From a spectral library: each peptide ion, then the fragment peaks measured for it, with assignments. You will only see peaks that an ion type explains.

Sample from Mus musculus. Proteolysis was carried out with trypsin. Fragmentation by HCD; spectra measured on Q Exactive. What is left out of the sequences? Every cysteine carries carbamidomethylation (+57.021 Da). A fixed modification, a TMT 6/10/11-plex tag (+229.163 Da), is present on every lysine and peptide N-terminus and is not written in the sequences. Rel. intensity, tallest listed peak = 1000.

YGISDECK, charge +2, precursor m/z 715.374
  102.056,23 = imm E
  136.076,19 = imm Y
  230.170,1000 = whole tag
  365.239,121 = a1
  376.276,119 = y1
  393.234,143 = b1
  422.260,20 = a2
  450.256,201 = b2
  535.345,83 = a3
  536.307,119 = y2
  563.339,102 = b3
  647.339,40 = y3-H2O
  650.372,42 = b4
  665.350,154 = y3
  747.382,15 = b5-H2O
  765.399,165 = b5
  780.376,29 = y4
  867.405,70 = y5
  894.442,36 = b6
  980.492,21 = y6
  1037.513,61 = y7
Assignment confidence: 0.99

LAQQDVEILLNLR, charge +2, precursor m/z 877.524
  158.093,27 = y1-NH3
  175.119,115 = y1
  230.171,1000 = whole tag
  315.260,139 = a1
  343.255,198 = b1
  385.221,26 = y3-NH3
  414.292,82 = b2
  542.350,38 = b3
  741.502,39 = y6
  785.437,75 = b5
  969.609,69 = y8
  1013.546,64 = b7
  1126.631,27 = b8
Assignment confidence: 0.99

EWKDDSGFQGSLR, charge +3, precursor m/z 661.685
  101.072,74 = imm Q
  102.056,70 = imm E
  112.087,106 = imm R-NH3
  120.081,239 = imm F
  158.093,162 = y1-NH3
  175.119,586 = y1
  230.171,1000 = whole tag
  271.177,49 = y2-NH3
  331.218,215 = a1
  359.214,328 = b1
  432.258,56 = y4
  451.779,49 = b3²⁺
  509.293,195 = b4²⁺
  509.794,212 = b4²⁺ 13C
  545.293,49 = b2
  566.806,336 = b5²⁺
  610.323,42 = b6²⁺
  638.835,171 = b7²⁺
  656.014,54 = precursor-NH3³⁺
  712.367,76 = b8²⁺
  712.869,77 = b8²⁺ 13C
  774.399,45 = int. WKDD
  776.401,54 = b9²⁺
  776.899,77 = b9²⁺ 13C
  812.918,54 = y12²⁺
  839.918,63 = b11-NH3²⁺
  851.438,365 = y8
  966.465,158 = y9
  1081.491,44 = y10
Assignment confidence: 0.99

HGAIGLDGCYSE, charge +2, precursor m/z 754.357
  102.055,35 = imm E
  110.072,160 = imm H
  133.043,269 = imm C(cam)
  136.076,1000 = imm Y
  143.118,88 = int. IG-CO
  148.061,190 = y1
  171.113,102 = int. IG
  217.082,99 = y2-H2O
  218.060,76 = int. GC
  223.108,178 = int. YS-CO
  230.170,588 = whole tag
  233.092,34 = int. YS-H2O
  235.093,275 = y2
  251.103,136 = int. YS
  286.139,58 = int. GLD
  333.086,57 = int. DGC
  339.235,33 = a1
  367.229,209 = b1
  424.252,180 = b2
  447.257,248 = b7²⁺
  467.295,116 = a3
  475.768,89 = b8²⁺
  495.288,630 = b3
  580.376,104 = a4
  608.373,368 = b4
  665.394,643 = b5
  750.481,80 = a6
  778.477,148 = b6
  893.506,186 = b7
  950.521,151 = b8
Assignment confidence: 0.99